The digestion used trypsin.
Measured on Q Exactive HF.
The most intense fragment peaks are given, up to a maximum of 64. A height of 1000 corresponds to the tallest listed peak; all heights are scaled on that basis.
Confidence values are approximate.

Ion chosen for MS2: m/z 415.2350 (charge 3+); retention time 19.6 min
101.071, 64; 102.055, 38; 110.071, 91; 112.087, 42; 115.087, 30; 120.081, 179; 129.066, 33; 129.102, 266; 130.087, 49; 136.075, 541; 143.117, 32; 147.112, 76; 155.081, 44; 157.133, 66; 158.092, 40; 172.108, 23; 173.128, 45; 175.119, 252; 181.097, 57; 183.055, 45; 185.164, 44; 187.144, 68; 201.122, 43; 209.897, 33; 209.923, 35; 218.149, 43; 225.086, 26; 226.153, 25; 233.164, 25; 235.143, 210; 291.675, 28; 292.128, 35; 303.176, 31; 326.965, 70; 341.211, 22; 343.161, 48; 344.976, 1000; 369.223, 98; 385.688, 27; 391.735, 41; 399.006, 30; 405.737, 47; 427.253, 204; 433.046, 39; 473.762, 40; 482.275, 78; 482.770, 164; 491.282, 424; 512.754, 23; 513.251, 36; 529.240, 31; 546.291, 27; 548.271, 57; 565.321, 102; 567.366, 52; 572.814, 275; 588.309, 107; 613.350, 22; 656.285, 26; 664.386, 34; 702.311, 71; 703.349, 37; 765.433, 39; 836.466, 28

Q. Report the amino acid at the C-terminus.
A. Residue: arginine (R).

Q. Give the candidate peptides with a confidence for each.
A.
#1 VYQATVGRPPR (confidence 99%)

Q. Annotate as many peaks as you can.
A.
101.071 imm Q
112.087 imm R-17
136.075 imm Y
158.092 y1-17
173.128 int TV-28
175.119 y1
201.122 int TV
235.143 a2
291.675 y5^2
292.128 int YQ
341.211 y6^2
369.223 y3
391.735 y7^2
427.253 y8^2
482.275 y9-18^2
482.770 y9-17^2
491.282 y9^2
565.321 y5-17
572.814 y10^2
664.386 y6-17
765.433 y7-17
836.466 y8-17

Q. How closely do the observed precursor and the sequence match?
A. Taking 415.2350 as the calculated m/z, the error equals -0.1 ppm.

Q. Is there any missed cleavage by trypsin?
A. No missed cleavages.